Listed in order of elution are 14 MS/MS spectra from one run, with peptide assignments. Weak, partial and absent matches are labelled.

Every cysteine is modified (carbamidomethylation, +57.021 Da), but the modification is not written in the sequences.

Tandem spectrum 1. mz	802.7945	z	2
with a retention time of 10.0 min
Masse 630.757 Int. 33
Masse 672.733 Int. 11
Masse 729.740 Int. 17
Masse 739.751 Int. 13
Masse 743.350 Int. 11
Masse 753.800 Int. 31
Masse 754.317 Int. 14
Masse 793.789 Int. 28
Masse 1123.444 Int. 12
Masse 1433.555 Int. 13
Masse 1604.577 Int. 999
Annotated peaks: 743.350 [y6], 1123.444 [y8 +Y[Phospho]H], 630.757 [y9++ +H], 729.740 [b10++], 753.800 [p-H3PO4++], 793.789 [p-H2O++], 1604.577 [p]
Match: TY[Phospho]HY[Phospho]HCALHDK
Estimated probability: 0.70
Alternative assignments: T[Phospho]YHY[Phospho]HCALHDK - 0.20
Protein match: PHD finger protein 6 (PHF6, Q8IWS0) | Protein positions: 102-112

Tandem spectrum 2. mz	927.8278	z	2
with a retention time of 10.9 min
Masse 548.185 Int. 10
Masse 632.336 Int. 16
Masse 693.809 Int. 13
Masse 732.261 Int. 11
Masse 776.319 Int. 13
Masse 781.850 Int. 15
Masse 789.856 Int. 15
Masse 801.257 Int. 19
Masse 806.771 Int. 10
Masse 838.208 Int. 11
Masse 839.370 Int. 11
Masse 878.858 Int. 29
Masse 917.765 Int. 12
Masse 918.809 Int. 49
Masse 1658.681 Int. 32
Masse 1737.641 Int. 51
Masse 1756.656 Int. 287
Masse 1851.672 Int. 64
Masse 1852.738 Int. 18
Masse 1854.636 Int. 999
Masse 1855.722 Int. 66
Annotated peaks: 806.771 [y16++], 801.257 [b8], 918.809 [p-H2O++], 1854.636 [p]
Match: NQGGY[Phospho]GGSSSSSSY[Phospho]GSGR
Estimated probability: 0.05
Alternative assignments: NQGGY[Phospho]GGSSSSSSYGS[Phospho]GR - 0.05; NQGGY[Phospho]GGSSSSSS[Phospho]YGSGR - 0.05; NQGGY[Phospho]GGSSSSS[Phospho]SYGSGR - 0.05

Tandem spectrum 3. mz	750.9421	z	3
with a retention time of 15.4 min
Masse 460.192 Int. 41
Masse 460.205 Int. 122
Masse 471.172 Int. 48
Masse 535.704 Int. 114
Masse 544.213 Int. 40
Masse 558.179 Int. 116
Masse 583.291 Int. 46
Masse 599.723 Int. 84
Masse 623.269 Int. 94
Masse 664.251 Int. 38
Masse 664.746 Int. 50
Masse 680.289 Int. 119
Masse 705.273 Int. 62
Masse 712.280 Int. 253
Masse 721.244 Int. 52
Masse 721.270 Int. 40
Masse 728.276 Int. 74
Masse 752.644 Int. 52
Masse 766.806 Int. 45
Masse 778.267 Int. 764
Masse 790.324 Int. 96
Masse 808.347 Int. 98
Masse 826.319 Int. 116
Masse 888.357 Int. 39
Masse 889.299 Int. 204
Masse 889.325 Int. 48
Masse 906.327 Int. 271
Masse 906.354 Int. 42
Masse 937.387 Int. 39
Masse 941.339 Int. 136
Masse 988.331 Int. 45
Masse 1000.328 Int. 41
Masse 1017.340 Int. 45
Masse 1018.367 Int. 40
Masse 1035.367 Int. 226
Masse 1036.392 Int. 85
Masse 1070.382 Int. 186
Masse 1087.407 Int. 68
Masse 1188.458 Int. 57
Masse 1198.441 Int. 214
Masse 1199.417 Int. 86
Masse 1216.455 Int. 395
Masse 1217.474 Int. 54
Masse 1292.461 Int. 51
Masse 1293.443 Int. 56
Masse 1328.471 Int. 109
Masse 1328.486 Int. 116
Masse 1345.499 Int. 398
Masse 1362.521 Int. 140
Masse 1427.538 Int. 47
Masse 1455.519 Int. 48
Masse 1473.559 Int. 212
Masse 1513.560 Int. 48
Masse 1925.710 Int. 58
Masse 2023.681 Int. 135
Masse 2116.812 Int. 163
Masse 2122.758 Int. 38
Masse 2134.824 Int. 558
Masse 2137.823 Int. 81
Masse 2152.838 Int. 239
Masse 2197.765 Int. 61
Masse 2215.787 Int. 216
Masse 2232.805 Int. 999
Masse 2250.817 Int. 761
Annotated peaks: 558.179 [y4], 721.244 [y5 +Y], 778.267 [y6 +G], 906.327 [y7 +Q], 1035.367 [y8 +E], 1293.443 [y10 +EE], 2023.681 [y15], 2122.758 [y16 +V], 1087.407 [b8], 544.213 [b8++], 1216.455 [b9 +E], 1345.499 [b10 +E], 1473.559 [b11 +Q], 988.331 [b15++], 460.205 [y4-H3PO4], 623.269 [y5-H3PO4], 680.289 [y6-H3PO4], 808.347 [y7-H3PO4], 889.299 [y7-NH3], 937.387 [y8-H3PO4], 1925.710 [y15-H3PO4], 583.291 [b5-NH3], 826.319 [b6-NH3], 941.339 [b7-NH3], 471.172 [b7-NH3++], 1070.382 [b8-NH3], 535.704 [b8-NH3++], 1198.441 [b9-H2O], 1199.417 [b9-NH3], 599.723 [b9-H2O++], 1328.471 [b10-NH3], 664.251 [b10-H2O++], 664.746 [b10-NH3++], 728.276 [b11-H2O++], 1513.560 [b12-NH3], 1188.458 [a9], 2250.817 [p]
Match: QVTRDY[Phospho]DEEEQGYDS[Phospho]EK
Estimated probability: 0.99
Alternative assignments: none
Precursor mass error: +0.3 ppm | Protein match: Serine/arginine-rich splicing factor 11 (SRSF11, Q05519) | Protein positions: 420-436

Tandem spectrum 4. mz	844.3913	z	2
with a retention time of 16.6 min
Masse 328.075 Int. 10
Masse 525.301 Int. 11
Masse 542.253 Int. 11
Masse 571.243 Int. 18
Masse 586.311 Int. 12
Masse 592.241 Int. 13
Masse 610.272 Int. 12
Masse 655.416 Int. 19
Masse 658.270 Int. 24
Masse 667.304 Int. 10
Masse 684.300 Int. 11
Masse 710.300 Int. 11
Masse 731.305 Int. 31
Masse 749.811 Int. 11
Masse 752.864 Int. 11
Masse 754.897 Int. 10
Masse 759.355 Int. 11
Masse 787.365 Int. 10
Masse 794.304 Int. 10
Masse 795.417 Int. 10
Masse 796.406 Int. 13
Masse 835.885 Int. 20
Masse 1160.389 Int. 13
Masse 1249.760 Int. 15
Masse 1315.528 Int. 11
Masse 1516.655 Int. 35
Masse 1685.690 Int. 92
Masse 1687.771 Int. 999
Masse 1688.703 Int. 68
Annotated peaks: 731.305 [y12++], 1315.528 [y11-NH3], 658.270 [y11-NH3++], 835.885 [p-NH3++], 1687.771 [p]
Match: LIEDNEY[Phospho]TARQGAK
Estimated probability: 0.50
Alternative assignments: LIEDNEYT[Phospho]ARQGAK - 0.10

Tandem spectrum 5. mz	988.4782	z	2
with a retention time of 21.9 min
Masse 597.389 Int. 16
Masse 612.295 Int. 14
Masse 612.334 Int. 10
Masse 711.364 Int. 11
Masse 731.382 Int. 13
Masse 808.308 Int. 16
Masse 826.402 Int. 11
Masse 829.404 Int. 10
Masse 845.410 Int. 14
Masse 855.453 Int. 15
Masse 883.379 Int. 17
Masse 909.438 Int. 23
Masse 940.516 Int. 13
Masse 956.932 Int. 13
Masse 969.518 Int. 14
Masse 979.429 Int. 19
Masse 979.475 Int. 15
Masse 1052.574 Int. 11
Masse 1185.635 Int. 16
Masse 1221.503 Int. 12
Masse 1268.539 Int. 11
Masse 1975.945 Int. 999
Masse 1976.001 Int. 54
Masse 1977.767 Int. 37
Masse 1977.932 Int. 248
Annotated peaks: 969.518 [y9], 845.410 [y15++], 909.438 [y16++ +Q], 612.295 [b6], 711.364 [b7 +V], 826.402 [b8 +D], 855.453 [y8-NH3], 1052.574 [y10-H3PO4], 979.475 [p-H2O++], 1975.945 [p]
Match: ASQPDLVDT[Phospho]PTSSKPQPK
Estimated probability: 0.65
Alternative assignments: ASQPDLVDTPTSS[Phospho]KPQPK - 0.10; ASQPDLVDTPTS[Phospho]SKPQPK - 0.10
Protein match: Proliferation marker protein Ki-67 (MKI67, P46013) | Protein positions: 1739-1756

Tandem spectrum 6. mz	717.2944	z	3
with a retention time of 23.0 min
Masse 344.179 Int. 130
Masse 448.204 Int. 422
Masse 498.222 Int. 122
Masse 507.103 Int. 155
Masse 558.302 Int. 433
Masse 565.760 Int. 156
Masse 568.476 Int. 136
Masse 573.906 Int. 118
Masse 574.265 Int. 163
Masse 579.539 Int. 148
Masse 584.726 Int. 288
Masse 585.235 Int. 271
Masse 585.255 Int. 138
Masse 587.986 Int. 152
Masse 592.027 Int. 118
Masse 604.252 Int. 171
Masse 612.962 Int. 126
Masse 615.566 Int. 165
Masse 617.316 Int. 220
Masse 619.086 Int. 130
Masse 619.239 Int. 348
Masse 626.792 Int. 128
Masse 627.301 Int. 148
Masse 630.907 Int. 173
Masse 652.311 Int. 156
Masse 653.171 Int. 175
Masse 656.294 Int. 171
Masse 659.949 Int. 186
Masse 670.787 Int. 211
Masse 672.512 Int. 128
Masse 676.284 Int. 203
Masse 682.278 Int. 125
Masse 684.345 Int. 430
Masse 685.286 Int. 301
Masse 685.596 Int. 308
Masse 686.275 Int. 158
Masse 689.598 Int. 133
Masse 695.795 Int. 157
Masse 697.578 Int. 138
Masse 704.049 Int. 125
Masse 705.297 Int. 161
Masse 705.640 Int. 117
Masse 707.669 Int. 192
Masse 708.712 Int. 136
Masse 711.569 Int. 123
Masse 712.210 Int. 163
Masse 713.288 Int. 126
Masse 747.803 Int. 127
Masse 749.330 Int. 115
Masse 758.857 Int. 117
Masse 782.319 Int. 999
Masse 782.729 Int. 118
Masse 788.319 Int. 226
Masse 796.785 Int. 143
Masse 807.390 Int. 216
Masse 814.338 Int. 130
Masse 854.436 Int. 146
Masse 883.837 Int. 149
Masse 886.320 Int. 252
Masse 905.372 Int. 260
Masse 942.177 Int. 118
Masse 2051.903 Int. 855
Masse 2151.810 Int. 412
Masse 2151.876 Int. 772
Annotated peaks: 558.302 [y5], 782.319 [y7 +GS[Phospho]], 448.204 [y8++ +L], 886.320 [b7], 584.726 [b11++], 713.288 [b14++ +SLG], 796.785 [b15++ +S[Phospho]], 684.345 [y7-H3PO4], 619.239 [b12-H2O++], 676.284 [b13-NH3++], 747.803 [b15-H3PO4++]
Match: S[Phospho]CSIDRSPGAGSLGS[Phospho]PASQR
Estimated probability: 0.60
Alternative assignments: SCSIDRS[Phospho]PGAGSLGS[Phospho]PASQR - 0.15; SCS[Phospho]IDRSPGAGSLGS[Phospho]PASQR - 0.10
Protein match: LIM domain kinase 1 (LIMK1, P53667) | Protein positions: 296-315

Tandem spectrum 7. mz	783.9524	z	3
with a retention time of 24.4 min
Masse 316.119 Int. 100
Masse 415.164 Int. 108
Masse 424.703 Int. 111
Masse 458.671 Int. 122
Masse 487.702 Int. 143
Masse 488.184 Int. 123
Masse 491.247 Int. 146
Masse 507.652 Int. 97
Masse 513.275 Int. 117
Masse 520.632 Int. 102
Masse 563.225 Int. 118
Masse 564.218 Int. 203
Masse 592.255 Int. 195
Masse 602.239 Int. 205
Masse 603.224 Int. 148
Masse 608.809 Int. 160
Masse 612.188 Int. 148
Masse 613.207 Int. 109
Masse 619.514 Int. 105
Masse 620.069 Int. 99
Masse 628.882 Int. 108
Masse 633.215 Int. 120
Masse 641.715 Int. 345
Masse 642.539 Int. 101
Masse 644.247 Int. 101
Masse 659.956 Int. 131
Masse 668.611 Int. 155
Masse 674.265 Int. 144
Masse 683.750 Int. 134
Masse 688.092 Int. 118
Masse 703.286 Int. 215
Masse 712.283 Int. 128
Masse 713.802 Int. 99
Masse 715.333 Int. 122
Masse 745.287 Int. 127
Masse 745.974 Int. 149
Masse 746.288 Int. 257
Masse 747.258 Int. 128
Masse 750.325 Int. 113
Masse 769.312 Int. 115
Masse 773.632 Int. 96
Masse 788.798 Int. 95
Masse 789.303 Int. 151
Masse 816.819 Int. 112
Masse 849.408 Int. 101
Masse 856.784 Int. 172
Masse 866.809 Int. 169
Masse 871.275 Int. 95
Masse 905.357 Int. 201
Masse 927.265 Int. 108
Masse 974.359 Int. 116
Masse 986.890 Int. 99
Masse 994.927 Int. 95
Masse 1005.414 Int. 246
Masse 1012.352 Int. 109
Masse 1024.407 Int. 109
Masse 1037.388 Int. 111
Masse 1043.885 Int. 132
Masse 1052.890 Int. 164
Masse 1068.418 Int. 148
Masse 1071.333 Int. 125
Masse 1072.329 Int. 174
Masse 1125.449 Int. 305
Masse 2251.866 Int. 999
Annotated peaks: 927.265 [y9], 507.652 [y10++ +S], 1071.333 [y11 +G], 613.207 [y13++ +PG], 641.715 [y14++ +G], 1052.890 [y23++], 905.357 [b10], 1068.418 [b11 +Y], 1125.449 [b12 +G], 458.671 [y10-H3PO4++], 564.218 [y13-H3PO4++], 633.215 [y14-NH3++], 674.265 [y15-H3PO4++], 816.819 [y19-H3PO4++], 856.784 [y19-H2O++], 1043.885 [y23-H2O++], 602.239 [b6-H2O], 603.224 [b6-NH3]
Match: NMGGPYGGGNYGPGGSGGS[Phospho]GGY[Phospho]GGR
Estimated probability: 0.85
Alternative assignments: none
Precursor mass error: +2.0 ppm | Protein match: Heterogeneous nuclear ribonucleoproteins A2/B1 (HNRNPA2B1, P22626) | Protein positions: 326-350

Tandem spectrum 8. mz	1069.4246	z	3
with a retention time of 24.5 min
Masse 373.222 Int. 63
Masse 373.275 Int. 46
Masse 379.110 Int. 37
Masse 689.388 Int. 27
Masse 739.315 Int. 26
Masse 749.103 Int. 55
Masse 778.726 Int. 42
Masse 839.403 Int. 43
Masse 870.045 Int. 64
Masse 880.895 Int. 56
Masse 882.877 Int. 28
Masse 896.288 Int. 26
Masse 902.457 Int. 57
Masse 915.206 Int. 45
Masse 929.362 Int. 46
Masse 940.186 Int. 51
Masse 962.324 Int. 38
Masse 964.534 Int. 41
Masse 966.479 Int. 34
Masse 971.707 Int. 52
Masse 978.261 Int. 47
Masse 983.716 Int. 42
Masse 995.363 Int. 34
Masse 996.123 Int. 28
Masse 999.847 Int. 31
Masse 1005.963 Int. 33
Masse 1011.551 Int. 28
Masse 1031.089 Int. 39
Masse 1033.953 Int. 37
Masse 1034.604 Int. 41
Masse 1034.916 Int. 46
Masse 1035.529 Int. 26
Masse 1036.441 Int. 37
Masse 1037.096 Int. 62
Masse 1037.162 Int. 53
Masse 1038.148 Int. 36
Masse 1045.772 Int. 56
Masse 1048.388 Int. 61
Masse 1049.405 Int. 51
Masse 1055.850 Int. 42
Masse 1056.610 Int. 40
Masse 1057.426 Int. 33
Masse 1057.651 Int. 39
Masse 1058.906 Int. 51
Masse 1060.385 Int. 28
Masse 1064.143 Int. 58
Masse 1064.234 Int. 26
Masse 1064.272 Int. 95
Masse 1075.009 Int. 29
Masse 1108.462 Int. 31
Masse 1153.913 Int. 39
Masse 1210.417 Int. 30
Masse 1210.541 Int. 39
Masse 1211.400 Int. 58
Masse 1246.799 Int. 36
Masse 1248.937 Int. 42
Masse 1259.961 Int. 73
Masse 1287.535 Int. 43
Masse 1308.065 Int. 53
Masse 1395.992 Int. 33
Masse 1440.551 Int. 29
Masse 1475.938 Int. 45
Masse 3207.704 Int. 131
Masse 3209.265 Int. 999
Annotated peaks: -
Match: unidentified

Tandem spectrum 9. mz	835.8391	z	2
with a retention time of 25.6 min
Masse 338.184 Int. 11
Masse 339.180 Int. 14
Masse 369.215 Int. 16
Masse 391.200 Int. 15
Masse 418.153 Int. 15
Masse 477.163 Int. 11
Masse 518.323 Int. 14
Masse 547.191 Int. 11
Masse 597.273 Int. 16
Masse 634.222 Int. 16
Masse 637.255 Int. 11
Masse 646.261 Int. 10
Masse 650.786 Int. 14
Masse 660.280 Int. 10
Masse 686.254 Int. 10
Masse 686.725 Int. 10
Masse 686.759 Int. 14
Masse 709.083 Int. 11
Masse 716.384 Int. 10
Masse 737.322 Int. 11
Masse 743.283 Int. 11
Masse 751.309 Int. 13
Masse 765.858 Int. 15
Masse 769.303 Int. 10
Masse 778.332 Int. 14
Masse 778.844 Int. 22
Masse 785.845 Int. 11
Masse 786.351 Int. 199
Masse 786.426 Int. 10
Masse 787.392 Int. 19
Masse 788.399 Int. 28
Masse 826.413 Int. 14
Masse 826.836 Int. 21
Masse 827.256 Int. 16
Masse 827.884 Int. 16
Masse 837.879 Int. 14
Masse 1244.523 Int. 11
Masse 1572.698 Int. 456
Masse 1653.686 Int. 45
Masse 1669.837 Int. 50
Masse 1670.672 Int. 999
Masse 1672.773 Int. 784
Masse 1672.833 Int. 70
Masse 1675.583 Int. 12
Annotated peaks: 418.153 [y2 +Y[Phospho]R], 547.191 [y3 +E], 660.280 [y4 +I], 686.254 [y10++], 637.255 [y10-H3PO4++], 737.322 [y12-H3PO4++], 369.215 [b4-H3PO4], 826.836 [p-H2O++], 1670.672 [p], 686.759 [y10++ 13C]
Match: VSIS[Phospho]EGDDKIEY[Phospho]R
Estimated probability: 0.85
Alternative assignments: VS[Phospho]ISEGDDKIEY[Phospho]R - 0.05
Precursor mass error: -0.1 ppm | Protein match: rRNA 2'-O-methyltransferase fibrillarin (FBL, P22087) | Protein positions: 123-135

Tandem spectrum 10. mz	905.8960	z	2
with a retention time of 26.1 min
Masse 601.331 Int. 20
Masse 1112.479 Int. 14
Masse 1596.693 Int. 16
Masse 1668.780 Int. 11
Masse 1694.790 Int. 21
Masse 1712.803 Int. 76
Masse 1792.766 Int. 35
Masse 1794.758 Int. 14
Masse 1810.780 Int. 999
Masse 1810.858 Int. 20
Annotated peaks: 601.331 [y5], 1596.693 [y12], 1112.479 [b9-H3PO4], 1810.780 [p]
Match: VDNLTY[Phospho]RTS[Phospho]PDTLR
Estimated probability: 0.40
Alternative assignments: VDNLT[Phospho]YRTS[Phospho]PDTLR - 0.05; VDNLTYRT[Phospho]S[Phospho]PDTLR - 0.05

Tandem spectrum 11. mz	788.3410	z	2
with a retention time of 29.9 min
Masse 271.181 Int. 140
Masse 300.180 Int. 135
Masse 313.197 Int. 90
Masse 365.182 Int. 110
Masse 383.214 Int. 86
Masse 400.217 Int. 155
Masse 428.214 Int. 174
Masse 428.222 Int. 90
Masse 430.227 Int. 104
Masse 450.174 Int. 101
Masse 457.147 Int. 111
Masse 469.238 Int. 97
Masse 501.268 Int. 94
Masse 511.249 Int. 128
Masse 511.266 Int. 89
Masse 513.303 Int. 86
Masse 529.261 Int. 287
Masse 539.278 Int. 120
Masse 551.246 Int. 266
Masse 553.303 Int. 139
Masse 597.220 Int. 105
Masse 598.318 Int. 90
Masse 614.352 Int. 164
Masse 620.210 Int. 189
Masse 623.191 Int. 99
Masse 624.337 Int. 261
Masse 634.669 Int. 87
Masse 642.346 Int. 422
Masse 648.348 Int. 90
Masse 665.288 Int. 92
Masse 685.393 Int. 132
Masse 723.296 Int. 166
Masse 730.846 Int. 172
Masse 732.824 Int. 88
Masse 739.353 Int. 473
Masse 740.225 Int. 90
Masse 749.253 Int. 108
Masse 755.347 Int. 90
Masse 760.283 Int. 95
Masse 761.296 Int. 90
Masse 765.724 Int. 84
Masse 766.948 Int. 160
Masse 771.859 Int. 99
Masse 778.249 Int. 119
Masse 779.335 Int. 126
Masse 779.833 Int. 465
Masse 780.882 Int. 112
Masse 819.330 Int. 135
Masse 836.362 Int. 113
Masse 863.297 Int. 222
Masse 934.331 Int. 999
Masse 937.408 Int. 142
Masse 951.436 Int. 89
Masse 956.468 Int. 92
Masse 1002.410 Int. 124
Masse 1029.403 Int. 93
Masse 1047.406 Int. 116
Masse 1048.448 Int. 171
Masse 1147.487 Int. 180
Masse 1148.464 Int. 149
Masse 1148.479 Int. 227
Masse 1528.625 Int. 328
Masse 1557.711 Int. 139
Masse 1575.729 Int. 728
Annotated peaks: 620.210 [y4], 749.253 [y5 +E], 863.297 [y6 +N], 934.331 [y7 +A], 1047.406 [y8 +I], 1148.464 [y9 +T], 428.214 [b5], 529.261 [b6 +T], 642.346 [b7 +I], 956.468 [b10 +ANE], 1029.403 [y8-H2O], 511.249 [b6-H2O], 624.337 [b7-H2O], 400.217 [a5], 501.268 [a6], 614.352 [a7], 739.353 [p-H3PO4++], 779.335 [p-H2O++], 779.833 [p-NH3++]
Match: AGGIETIANEY[Phospho]SDR
Estimated probability: 0.70
Alternative assignments: AGGIETIANEYS[Phospho]DR - 0.20
Protein match: Heat shock 70 kDa protein 4 (HSPA4, P34932) | Protein positions: 20-33

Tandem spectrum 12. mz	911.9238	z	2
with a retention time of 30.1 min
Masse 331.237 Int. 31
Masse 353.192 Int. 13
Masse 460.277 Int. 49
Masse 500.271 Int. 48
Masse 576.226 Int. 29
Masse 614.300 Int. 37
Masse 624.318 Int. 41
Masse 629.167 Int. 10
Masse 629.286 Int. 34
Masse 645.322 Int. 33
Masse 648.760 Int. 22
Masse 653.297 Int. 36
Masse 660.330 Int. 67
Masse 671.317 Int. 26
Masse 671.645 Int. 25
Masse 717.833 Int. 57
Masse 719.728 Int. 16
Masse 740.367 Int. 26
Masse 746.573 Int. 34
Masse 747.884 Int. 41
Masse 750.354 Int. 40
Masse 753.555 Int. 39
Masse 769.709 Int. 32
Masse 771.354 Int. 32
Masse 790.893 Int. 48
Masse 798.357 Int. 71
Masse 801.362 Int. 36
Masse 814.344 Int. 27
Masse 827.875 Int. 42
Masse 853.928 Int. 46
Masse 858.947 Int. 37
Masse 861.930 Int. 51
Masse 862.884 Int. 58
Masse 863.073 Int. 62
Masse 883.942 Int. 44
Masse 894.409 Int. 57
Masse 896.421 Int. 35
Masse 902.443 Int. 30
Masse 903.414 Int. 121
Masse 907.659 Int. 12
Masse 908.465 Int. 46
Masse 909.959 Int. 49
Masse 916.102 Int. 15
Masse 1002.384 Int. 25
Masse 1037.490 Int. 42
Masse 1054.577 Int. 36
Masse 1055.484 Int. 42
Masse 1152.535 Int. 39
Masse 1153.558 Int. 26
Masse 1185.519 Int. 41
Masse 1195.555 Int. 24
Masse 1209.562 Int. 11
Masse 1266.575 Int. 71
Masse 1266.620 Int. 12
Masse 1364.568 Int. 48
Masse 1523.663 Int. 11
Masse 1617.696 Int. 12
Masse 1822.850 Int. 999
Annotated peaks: 331.237 [y3 +LAK], 460.277 [y4 +E], 1055.484 [y9], 1152.535 [y10 +P], 1209.562 [y11 +G], 1266.575 [y12 +G], 798.357 [y17++], 614.300 [b9], 671.317 [b10 +G], 1037.490 [y9-H2O], 1054.577 [y10-H3PO4], 717.833 [y15-NH3++], 653.297 [b10-H2O], 750.354 [b11-H2O], 903.414 [p-NH3++], 1822.850 [p]
Match: GLGGSGGAGGPPGT[Phospho]PYELAK
Estimated probability: 0.85
Alternative assignments: none
Precursor mass error: +1.8 ppm | Protein match: Proline-rich protein 12 (PRR12, Q9ULL5) | Protein positions: 673-692

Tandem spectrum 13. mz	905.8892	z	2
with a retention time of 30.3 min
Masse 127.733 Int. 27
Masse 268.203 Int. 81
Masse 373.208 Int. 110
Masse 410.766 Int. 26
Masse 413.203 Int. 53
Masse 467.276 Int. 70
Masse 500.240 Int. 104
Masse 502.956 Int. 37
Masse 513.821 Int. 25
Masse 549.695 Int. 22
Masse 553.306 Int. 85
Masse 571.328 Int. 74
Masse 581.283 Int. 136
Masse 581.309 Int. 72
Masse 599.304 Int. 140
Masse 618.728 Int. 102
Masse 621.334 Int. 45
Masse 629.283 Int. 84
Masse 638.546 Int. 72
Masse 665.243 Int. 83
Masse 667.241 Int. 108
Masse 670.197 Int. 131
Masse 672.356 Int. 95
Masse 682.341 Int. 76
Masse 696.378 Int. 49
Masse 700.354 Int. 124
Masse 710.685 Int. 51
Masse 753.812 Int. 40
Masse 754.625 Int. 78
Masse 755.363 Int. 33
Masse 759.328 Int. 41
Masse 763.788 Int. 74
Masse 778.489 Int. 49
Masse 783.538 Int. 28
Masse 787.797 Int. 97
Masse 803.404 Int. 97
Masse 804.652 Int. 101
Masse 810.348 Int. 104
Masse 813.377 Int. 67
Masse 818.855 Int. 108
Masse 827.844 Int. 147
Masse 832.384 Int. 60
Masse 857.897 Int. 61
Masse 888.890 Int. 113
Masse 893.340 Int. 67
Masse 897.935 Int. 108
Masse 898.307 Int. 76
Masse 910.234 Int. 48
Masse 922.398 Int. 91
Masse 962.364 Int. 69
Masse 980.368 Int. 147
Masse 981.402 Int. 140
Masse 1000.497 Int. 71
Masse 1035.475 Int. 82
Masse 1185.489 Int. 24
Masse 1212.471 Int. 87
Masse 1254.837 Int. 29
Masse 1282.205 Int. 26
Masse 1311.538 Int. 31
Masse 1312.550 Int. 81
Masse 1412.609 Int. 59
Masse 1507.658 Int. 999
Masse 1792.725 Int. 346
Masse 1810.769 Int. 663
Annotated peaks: 665.243 [y4], 893.340 [y6 +VE], 1212.471 [y9 +TMS], 1311.538 [y10 +V], 1507.658 [y12 +PV], 818.855 [y13++ +E], 500.240 [b5], 599.304 [b6 +V], 700.354 [b7 +T], 962.364 [y7-H2O], 810.348 [y13-NH3++], 682.341 [b7-H2O], 813.377 [b8-H2O], 672.356 [a7], 1810.769 [p], 413.203 [int SEPV]
Match: SSEPVVTMSVEY[Phospho]QM[Oxidation]K
Estimated probability: 0.99
Alternative assignments: none
Precursor mass error: +4.0 ppm | Protein match: Protein SON (SON, P18583) | Protein positions: 259-273

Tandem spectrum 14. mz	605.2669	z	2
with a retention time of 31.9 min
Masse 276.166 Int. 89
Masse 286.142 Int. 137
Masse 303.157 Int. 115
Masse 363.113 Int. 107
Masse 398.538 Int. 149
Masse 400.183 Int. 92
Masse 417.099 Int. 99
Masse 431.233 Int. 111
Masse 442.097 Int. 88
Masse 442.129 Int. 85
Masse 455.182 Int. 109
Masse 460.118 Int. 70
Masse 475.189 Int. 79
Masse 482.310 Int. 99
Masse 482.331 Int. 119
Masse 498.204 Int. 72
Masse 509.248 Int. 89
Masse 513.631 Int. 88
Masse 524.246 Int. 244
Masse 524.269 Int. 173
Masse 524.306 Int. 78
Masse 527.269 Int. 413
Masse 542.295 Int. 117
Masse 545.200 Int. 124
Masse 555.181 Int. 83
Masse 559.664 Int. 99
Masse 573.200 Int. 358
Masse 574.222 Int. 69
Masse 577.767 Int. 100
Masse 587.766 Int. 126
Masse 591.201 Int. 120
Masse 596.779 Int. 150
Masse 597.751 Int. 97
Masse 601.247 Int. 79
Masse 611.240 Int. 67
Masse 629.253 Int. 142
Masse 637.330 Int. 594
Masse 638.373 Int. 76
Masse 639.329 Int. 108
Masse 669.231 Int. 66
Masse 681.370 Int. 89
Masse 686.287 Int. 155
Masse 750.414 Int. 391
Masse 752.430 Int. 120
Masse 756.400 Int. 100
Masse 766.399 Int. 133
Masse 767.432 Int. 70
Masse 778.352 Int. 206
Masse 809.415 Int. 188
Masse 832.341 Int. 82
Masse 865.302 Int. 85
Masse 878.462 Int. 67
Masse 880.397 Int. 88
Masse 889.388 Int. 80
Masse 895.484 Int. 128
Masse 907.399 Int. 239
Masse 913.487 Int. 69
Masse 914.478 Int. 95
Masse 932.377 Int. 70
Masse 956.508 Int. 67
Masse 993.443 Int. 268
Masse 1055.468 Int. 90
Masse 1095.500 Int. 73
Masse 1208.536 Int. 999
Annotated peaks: 524.246 [y4], 637.330 [y5 +L], 750.414 [y6 +L], 993.443 [y7 +Y[Phospho]], 573.200 [b4], 442.097 [b3-H2O], 555.181 [b4-H2O], 545.200 [a4]
Match: DTY[Phospho]LLYEGR
Estimated probability: 0.99
Alternative assignments: none
Precursor mass error: +6.4 ppm | Protein match: Translational activator of cytochrome c oxidase 1 (TACO1, Q9BSH4) | Protein positions: 133-141

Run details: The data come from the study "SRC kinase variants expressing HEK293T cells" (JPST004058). Source species: Homo sapiens. Experimental condition: strain: HEK293T; material: cell lysate; extract: TiO2 phosphopeptide enrichment. Digestion protease: trypsin.